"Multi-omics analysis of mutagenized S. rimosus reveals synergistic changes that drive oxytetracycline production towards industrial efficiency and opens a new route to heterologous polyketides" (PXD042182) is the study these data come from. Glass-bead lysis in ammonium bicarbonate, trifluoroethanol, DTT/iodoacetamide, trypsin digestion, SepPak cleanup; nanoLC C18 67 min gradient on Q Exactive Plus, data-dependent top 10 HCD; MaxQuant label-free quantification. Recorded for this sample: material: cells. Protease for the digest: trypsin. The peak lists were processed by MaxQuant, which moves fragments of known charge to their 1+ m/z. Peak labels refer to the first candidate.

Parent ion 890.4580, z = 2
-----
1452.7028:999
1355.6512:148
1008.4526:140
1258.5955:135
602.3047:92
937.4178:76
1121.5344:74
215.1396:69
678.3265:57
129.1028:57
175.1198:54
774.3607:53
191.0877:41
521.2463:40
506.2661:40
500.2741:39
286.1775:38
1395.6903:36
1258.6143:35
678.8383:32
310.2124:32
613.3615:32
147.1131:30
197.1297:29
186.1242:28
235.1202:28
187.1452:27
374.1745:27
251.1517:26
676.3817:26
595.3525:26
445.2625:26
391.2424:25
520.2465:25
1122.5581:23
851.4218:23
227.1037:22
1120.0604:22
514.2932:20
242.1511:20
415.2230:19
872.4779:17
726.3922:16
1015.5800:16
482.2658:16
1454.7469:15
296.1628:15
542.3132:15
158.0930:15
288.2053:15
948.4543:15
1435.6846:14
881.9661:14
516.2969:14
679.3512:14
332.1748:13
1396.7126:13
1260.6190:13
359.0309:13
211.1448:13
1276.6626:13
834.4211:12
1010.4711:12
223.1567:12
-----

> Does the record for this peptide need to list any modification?
No.

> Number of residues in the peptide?
Its length is 18 residues.

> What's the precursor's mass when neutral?
1778.901 Da, which is the difference m/z − 1.00728 multiplied by 2.

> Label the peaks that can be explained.
y15 1452.7028
y14 1355.6512
y11 1008.4526
y13 1258.5955
y7 602.3047
y10 937.4178
y12 1121.5344
b2 215.1396
y14^2+ 678.3265
y1 175.1198
b3-H2O 310.2124
b2-H2O 197.1297
PH internal 235.1202
a2 187.1452
HL internal 251.1517
y1-NH3 158.0930
y15-NH3 1435.6846
PPHLA internal 516.2969
PPH internal 332.1748
IP internal 211.1448
HL-CO internal 223.1567

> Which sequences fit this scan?
* LTIPPHLAYGDQGAGGGR	almost certain

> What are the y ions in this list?
y1, y7, y10, y11, y12, y13, y14 and y15.

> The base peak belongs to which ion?
What appears at m/z 1452.7028 is y15, namely the last 15 residues (PPHLAYGDQGAGGGR), charge 1+.

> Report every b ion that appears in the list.
b2.